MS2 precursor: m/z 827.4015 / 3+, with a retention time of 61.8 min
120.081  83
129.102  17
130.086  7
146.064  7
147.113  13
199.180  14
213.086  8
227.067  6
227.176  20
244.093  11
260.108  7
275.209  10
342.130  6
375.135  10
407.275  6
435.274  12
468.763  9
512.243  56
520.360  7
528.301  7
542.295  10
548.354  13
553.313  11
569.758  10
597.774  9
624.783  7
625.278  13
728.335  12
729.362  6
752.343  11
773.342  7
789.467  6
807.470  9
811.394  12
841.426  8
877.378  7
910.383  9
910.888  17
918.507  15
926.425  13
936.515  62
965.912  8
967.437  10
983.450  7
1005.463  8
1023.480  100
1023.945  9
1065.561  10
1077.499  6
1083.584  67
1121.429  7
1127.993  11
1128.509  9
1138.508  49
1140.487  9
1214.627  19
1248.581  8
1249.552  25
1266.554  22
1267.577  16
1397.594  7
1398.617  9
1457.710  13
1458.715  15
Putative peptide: ILAHLTGTEFMQDPDEEFMKK [99%]
Theoretical neutral mass: 2479.1763 Da
Precursor error: +2.6 ppm
Bonds covered: 15 of 20
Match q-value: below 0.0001
Organism: Mus musculus
Assignments:
immonium F	120.081
y1-H2O	129.102
y1-NH3	130.086
y1	147.113
a2	199.180
internal DP	213.086
b2	227.176
internal QD	244.093
internal MQ	260.108
y2	275.209
internal PDE	342.130
internal MQD	375.135
a4	407.275
b4	435.274
b9++	468.763
y8++	512.243
a5	520.360
b10++	542.295
b5	548.354
y4	553.313
y9++	569.758
y10-H2O++	624.783
y10-NH3++	625.278
y18+++	728.335
b13++	729.362
b8-H2O	789.467
b8	807.470
y6	811.394
b9-H2O	918.507
y7	926.425
b9	936.515
y8-H2O	1005.463
y8	1023.480
b10-H2O	1065.561
b10	1083.584
y9	1138.508
b11	1214.627
y10-NH3	1249.552
y10	1266.554
y11	1397.594
b13	1457.710
b13 isotope	1458.715

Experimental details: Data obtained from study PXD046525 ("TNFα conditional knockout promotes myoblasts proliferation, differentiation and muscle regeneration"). Origin (species): Mus musculus. Digestion was done with trypsin. Note that the data were acquired on Orbitrap Exploris 480 with HCD fragmentation.